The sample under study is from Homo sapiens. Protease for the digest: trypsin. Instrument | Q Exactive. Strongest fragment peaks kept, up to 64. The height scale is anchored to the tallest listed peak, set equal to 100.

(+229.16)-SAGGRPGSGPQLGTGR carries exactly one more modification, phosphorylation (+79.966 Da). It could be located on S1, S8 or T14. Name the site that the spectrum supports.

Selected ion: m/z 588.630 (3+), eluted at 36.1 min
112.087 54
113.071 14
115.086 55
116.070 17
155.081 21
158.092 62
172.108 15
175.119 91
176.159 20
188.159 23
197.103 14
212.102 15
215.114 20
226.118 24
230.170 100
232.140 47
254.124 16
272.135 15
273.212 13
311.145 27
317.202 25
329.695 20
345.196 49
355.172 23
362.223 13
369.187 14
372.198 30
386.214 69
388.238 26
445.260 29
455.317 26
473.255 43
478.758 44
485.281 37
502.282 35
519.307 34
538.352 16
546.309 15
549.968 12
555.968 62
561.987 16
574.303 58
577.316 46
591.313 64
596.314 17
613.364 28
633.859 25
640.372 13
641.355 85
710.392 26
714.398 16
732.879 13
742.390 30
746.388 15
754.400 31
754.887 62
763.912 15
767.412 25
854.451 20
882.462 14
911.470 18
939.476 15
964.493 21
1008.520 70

The site that agrees with b9 2+ at 478.758 and b11 2+ at 591.313 is T14 and not S8. The fragment evidence, b9 2+ at 478.758, b4 at 502.282 and b11 2+ at 591.313, agrees with T14 but not with S1. Modified at T14: (+229.16)-SAGGRPGSGPQLGT(+79.97)GR.

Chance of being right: 99%
Peak annotations: y1 (175.12); y2 (232.14); b1 (317.20); b2 (388.24); b3 (445.26); b4 (502.28); b5 2+ (329.70); b9 2+ (478.76); b11 2+ (591.31); y1-NH3 (158.09); y2-NH3 (215.11); y4-H3PO4 (372.20); y5-H3PO4 (485.28); y7-H3PO4 (710.39); y8-H3PO4 (767.41); y9-H3PO4 (854.45); y10-H3PO4 (911.47); y11-H3PO4 (1008.52); b5-H2O (640.37); b5-NH3 (641.36); b8-NH3 (882.46); b9-NH3 (939.48); b15-H3PO4 2+ (746.39); parent-H3PO4 3+ (555.97); int. PG (155.08); int. PQ (226.12); R-NH3 immonium (112.09); whole tag (230.17)